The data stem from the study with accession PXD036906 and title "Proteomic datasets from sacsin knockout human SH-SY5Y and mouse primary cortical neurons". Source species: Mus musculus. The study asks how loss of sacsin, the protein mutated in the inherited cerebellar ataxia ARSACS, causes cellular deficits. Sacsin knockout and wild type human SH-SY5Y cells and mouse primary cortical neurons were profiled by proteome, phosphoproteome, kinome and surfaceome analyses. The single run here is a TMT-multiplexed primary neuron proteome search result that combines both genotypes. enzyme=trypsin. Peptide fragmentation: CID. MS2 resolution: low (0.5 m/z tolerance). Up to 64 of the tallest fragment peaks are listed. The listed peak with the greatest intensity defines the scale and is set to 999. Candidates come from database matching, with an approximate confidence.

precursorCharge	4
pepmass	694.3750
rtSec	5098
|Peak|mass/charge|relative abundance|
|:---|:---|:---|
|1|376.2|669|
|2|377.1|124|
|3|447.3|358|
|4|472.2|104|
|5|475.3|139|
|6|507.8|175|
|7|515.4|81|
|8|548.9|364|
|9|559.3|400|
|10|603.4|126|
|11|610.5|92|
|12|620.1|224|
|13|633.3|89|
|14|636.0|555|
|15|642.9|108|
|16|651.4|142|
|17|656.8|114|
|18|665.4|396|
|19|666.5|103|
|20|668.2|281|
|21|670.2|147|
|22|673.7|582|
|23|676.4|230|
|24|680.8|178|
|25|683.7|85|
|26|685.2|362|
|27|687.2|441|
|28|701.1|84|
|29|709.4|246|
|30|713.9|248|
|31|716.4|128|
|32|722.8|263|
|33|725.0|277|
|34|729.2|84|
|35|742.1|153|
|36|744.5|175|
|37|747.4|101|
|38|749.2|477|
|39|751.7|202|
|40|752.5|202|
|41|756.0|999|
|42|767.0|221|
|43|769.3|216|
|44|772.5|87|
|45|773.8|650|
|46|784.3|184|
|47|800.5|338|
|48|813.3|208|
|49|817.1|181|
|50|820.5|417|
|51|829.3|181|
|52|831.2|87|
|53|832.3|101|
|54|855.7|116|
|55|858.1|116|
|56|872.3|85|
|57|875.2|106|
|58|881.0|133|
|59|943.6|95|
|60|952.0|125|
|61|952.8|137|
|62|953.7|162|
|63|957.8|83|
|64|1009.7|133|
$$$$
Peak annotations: 376.2 -> y1+, 820.5 -> b14-H2O++, 559.3 -> y8++, 752.5 -> y12++, 817.1 -> y13++, 475.3 -> y2+, 881.0 -> y14++, 603.4 -> y3+, 952.0 -> y16++, 377.1 -> y1+ iso1, 858.1 -> b15++, 943.6 -> b7+, 701.1 -> b11++
Proposed sequence: (+229.16)-LSQNSLAAQEEGSLGEAWAQVK(+229.16)
Conf.: high
Runners-up: nothing close
Mods: a TMT 6/10/11-plex tag on the N-terminus and a TMT 6/10/11-plex tag on K22 | Elemental formula: C115[13C]8H198N30[15N]2O40 | Calculated mass: 2773.4652 Da | Bond coverage: 11 of 21 | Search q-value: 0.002 | Protein: Growth arrest-specific protein 7 (Gas7, Q60780) | Protein's organism: Mus musculus | Measured neutral mass: 2773.471 Da | Order not fixed by the main ion series: L1-L6, G12-L14, E16-A19